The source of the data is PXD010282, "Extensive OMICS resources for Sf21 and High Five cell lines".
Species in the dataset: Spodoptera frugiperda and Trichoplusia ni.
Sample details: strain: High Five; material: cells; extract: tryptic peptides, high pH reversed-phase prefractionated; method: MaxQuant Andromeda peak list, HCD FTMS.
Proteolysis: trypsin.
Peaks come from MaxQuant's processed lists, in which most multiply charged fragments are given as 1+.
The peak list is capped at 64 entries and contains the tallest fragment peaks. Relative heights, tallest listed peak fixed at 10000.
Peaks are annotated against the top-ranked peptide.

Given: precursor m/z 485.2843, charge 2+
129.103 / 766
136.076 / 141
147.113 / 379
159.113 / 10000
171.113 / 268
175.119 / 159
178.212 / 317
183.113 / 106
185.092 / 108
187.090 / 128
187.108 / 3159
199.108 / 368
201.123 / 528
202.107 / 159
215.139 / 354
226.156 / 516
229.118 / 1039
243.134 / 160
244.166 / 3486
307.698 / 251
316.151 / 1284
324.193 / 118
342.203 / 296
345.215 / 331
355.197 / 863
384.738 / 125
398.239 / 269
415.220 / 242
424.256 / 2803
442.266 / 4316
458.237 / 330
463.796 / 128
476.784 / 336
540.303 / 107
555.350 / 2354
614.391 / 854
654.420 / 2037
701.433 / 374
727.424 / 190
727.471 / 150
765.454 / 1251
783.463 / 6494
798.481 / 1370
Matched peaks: {"y1 +K": 147.113, "y2 +P": 244.166, "y3 +T": 345.215, "y4 +P": 442.266, "y5 +I": 555.350, "y6 +V": 654.420, "y7 +E": 783.463, "b2 +SV": 187.108, "b3 +E": 316.151, "b4 +V": 415.220, "y1-H2O": 129.103, "y2-H2O": 226.156, "y4-H2O": 424.256, "y7-H2O": 765.454, "a2": 159.113, "internal PT-CO": 171.113, "internal PT": 199.108, "internal VE-CO": 201.123, "internal VE": 229.118, "internal EVI-H2O": 324.193, "internal EVI": 342.203}
Top candidate: SVEVIPTPK
Probability: 99%
Other contenders: -
Precursor mass error: -0.2 ppm
Explained intensity: 86%
Backbone bonds with an ion: 7 of 8
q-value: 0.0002
Stretches of unproven order: S1-V2